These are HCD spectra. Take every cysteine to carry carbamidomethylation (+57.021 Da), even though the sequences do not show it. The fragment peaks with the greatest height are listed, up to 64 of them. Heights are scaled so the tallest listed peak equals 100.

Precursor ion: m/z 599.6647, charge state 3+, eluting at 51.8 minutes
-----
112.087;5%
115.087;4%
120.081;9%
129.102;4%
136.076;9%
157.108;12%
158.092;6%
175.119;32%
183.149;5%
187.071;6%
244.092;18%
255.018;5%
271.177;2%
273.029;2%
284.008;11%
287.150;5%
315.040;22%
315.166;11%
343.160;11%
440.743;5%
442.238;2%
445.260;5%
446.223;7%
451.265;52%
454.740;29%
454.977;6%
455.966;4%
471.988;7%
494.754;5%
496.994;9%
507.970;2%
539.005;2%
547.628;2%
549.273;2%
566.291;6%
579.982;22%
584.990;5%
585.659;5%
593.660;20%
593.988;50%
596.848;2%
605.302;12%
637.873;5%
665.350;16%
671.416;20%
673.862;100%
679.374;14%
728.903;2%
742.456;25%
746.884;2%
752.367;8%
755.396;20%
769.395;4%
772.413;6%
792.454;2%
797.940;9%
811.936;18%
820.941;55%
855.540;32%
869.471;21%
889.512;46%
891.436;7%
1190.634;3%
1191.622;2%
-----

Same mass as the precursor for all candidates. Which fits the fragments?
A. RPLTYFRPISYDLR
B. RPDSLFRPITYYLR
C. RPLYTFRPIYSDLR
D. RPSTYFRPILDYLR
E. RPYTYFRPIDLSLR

The answer is D.

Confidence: very high
Marked peaks: y1 (175.119) | y3 (451.265) | y4 (566.291) | y5 (679.374) | y6 (792.454) | y7 (889.512) | y7 2+ (445.260) | y9 2+ (596.848) | y11 2+ (728.903) | y12 2+ (772.413) | y13 2+ (820.941) | y13 3+ (547.628) | b4 (442.238) | b5 (605.302) | b6 (752.367) | b7 2+ (454.740) | b11 2+ (673.862) | b12 2+ (755.396) | b13 2+ (811.936) | y1-H2O (157.108) | y1-NH3 (158.092) | y2-NH3 (271.177) | b7-NH3 2+ (446.223) | b8-NH3 2+ (494.754) | b11-NH3 2+ (665.350) | b12-NH3 2+ (746.884) | parent-H2O 3+ (593.660) | parent-NH3 3+ (593.988) | Imm-R-NH3 (112.087) | Imm-F (120.081) | Imm-Y (136.076)